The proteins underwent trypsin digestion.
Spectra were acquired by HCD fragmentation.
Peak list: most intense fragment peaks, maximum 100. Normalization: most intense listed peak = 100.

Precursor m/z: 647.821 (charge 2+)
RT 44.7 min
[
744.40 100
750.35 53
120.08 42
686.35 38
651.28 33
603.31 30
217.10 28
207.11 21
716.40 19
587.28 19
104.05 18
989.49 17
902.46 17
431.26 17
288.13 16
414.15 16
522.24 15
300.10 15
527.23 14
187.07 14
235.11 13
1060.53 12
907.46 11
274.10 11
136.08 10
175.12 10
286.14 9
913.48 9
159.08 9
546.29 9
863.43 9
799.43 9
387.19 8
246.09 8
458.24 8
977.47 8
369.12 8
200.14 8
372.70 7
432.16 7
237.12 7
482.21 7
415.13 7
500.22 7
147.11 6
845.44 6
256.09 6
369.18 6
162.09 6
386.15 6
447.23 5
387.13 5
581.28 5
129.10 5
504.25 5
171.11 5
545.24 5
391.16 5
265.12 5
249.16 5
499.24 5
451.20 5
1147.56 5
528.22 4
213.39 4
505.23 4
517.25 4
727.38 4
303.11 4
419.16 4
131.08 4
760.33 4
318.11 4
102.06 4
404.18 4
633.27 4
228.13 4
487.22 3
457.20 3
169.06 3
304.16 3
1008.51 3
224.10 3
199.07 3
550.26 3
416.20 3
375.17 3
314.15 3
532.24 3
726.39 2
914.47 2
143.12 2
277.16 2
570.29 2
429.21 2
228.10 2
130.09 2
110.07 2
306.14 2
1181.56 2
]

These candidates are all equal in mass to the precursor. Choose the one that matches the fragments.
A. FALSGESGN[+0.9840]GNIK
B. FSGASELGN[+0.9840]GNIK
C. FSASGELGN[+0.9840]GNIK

Best fit: C

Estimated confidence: 99%
Interpreted peaks: [(102.06, "Imm-E"), (120.08, "Imm-F"), (129.10, "y1-18"), (130.09, "y1-17"), (147.11, "y1"), (207.11, "a2"), (217.10, "b2-18"), (235.11, "b2"), (256.09, "int(SGE-18)"), (274.10, "int(SGE)"), (286.14, "int(LGN[+0.9840])"), (288.13, "b3-18"), (306.14, "b3"), (375.17, "b4-18"), (387.19, "int(SGEL)"), (431.26, "y4"), (546.29, "y5"), (603.31, "y6"), (716.40, "y7"), (845.44, "y8"), (902.46, "y9"), (989.49, "y10"), (1060.53, "y11"), (1147.56, "y12")]